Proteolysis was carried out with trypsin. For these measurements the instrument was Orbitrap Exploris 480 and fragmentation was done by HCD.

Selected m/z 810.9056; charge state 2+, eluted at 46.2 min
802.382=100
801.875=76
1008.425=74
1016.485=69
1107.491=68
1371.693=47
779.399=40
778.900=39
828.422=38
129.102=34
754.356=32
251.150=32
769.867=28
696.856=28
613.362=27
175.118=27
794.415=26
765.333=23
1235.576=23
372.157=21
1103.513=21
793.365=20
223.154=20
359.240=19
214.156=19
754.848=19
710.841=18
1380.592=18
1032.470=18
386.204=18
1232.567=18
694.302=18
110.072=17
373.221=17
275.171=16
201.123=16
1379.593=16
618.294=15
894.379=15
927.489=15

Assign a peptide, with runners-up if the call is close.
ISGQKVNEAAC(+45.99)DIAR
Chance of being right: 90%
Alternatives: nothing close

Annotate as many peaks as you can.
175.118: y1 +R; 359.240: y3 +IA; 694.302: y6 +AC(+45.99)D; 765.333: y7 +A; 894.379: y8 +E; 1008.425: y9 +N; 1107.491: y10 +V; 1235.576: y11 +K; 618.294: y11++; 710.841: y13++ +GQ; 754.356: y14++ +S; 201.123: b2 +IS; 386.204: b4 +GQ; 613.362: b6 +KV; 927.489: b9 +NEA; 801.875: parent-H2O++; 802.382: parent-NH3++

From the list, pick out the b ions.
b2, b4, b6 and b9.

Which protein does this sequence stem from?
Betaine--homocysteine S-methyltransferase 1 (Bhmt, O09171), residues 94 to 108; the same sequence is also encoded elsewhere (other genes: 1).